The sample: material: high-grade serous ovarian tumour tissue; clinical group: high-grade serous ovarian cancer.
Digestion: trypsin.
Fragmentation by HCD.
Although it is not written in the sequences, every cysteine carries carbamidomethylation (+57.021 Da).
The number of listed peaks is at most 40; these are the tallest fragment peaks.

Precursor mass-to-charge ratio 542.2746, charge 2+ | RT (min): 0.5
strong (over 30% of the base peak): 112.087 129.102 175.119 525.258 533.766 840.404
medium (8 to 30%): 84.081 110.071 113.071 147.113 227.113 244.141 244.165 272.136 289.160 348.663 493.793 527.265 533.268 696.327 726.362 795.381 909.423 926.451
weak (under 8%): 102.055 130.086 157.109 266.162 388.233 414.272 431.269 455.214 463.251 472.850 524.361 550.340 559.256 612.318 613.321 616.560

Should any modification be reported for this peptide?
Nope.

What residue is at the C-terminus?
R, that is, arginine.

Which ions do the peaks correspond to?
ion	m/z
y1 +R	175.119
y2 +N	289.160
y3 +V	388.233
y5 +SH	612.318
y6 +N	726.362
y7 +N	840.404
b2 +SR	244.141
b5 +NNS	559.256
b6^2+ +H	348.663
b7 +V	795.381
b8 +N	909.423
b8^2+	455.214
y1-H2O	157.109
y2-NH3	272.136
b2-NH3	227.113
p-H2O^2+	533.268
p-NH3^2+	533.766
imm(H)	110.071
imm(R-NH3)	112.087

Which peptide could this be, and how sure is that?
SRNNSHVNR
Certainty: 99%
Also possible: nothing close

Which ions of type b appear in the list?
b2, b5, b6, b7 and b8.

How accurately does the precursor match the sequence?
The theoretical value, m/z 542.2738, yields a relative error of +1.6 ppm.

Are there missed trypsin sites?
Number missed: 1, directly after R2.